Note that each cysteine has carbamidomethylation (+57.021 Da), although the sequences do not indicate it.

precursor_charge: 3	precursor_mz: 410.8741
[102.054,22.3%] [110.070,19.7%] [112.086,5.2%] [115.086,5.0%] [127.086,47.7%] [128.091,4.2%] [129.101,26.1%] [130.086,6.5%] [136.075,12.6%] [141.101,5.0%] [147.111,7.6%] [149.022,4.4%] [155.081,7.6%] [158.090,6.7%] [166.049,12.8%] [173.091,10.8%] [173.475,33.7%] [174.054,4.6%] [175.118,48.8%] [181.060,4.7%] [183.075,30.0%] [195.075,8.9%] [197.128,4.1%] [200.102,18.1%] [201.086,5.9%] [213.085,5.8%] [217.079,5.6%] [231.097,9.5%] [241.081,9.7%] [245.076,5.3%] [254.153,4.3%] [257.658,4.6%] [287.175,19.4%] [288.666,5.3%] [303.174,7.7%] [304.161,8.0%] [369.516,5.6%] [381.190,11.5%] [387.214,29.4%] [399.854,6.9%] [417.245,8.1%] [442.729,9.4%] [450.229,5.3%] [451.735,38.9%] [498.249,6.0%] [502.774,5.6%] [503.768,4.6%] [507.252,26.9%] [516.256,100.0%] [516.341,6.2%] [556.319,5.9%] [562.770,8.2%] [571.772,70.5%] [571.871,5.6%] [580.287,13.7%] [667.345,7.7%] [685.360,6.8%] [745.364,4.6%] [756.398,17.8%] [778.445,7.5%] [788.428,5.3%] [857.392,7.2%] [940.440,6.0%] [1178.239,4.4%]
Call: AQEEAERLER (confidence 99%)
Modifications: none | Bonds covered: 8 of 9 | Precursor neutral mass: 1229.600 Da
Labelled peaks:
[102.054,22.3%][immonium E] [110.070,19.7%][unassigned] [112.086,5.2%][immonium R-NH3] [115.086,5.0%][unassigned] [127.086,47.7%][unassigned] [128.091,4.2%][unassigned] [129.101,26.1%][unassigned] [130.086,6.5%][unassigned] [136.075,12.6%][unassigned] [141.101,5.0%][unassigned] [147.111,7.6%][unassigned] [149.022,4.4%][unassigned] [155.081,7.6%][unassigned] [158.090,6.7%][y1-NH3] [166.049,12.8%][unassigned] [173.091,10.8%][int EA-CO] [173.475,33.7%][unassigned] [174.054,4.6%][unassigned] [175.118,48.8%][y1] [181.060,4.7%][unassigned] [183.075,30.0%][b2-NH3] [195.075,8.9%][unassigned] [197.128,4.1%][unassigned] [200.102,18.1%][b2] [201.086,5.9%][int EA] [213.085,5.8%][unassigned] [217.079,5.6%][unassigned] [231.097,9.5%][unassigned] [241.081,9.7%][unassigned] [245.076,5.3%][unassigned] [254.153,4.3%][unassigned] [257.658,4.6%][unassigned] [287.175,19.4%][y4++] [288.666,5.3%][unassigned] [303.174,7.7%][unassigned] [304.161,8.0%][y2] [369.516,5.6%][unassigned] [381.190,11.5%][unassigned] [387.214,29.4%][y6++] [399.854,6.9%][unassigned] [417.245,8.1%][y3] [442.729,9.4%][y7-H2O++] [450.229,5.3%][unassigned] [451.735,38.9%][y7++] [498.249,6.0%][unassigned] [502.774,5.6%][unassigned] [503.768,4.6%][unassigned] [507.252,26.9%][y8-H2O++] [516.256,100.0%][y8++] [516.341,6.2%][unassigned] [556.319,5.9%][y4-NH3] [562.770,8.2%][unassigned] [571.772,70.5%][y9-NH3++] [571.871,5.6%][unassigned] [580.287,13.7%][y9++] [667.345,7.7%][unassigned] [685.360,6.8%][y5-NH3] [745.364,4.6%][unassigned] [756.398,17.8%][y6-NH3] [778.445,7.5%][unassigned] [788.428,5.3%][unassigned] [857.392,7.2%][unassigned] [940.440,6.0%][unassigned] [1178.239,4.4%][unassigned]

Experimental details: The sample was obtained from Labeo rohita. Recorded for this sample: material: intestine tissue; treatment: vehicle (PBS injection); time: 48 hours post infection. The proteins had been digested by trypsin. Peptides were fragmented with HCD and the spectra were recorded on Orbitrap Fusion.